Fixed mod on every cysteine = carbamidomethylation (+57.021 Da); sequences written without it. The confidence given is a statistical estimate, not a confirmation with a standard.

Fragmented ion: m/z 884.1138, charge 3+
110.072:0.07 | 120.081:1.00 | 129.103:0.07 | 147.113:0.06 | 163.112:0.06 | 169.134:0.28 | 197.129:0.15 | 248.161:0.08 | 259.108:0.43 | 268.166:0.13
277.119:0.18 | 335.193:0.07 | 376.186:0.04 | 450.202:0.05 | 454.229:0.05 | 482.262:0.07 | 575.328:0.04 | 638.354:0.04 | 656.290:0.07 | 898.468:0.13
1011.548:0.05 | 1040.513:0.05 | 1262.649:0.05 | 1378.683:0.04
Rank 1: (+42.01)-SFVPVAADSDFPIHNLPYGVFSTK
Confidence in the match: 0.90
Modifications: acetylation on the N-terminus | Share of listed intensity explained: 92% | Bond coverage: 10 of 23 | Precursor neutral mass: 2649.320 Da | Stretches of unproven order: S1-F2, P4-I13, H14-N15, P17-Y18, G19-V20
Fragment assignments:
ion	m/z
y1	147.113
y2	248.161
y3	335.193
y4	482.262
y6	638.354
y8	898.468
y9	1011.548
y11	1262.649
b2	277.119
b3	376.186
y1-H2O	129.103
b2-H2O	259.108
internal VP-CO	169.134
internal VP	197.129
internal PVA	268.166
internal PVAAD	454.229
internal PIHNL	575.328
imm(H)	110.072
imm(F)	120.081

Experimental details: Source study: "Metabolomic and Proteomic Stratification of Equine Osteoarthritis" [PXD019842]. Derived from Equus caballus. The sample: material: synovial fluid; extract: native (no depletion). The digesting enzyme was trypsin. Spectra from Q Exactive.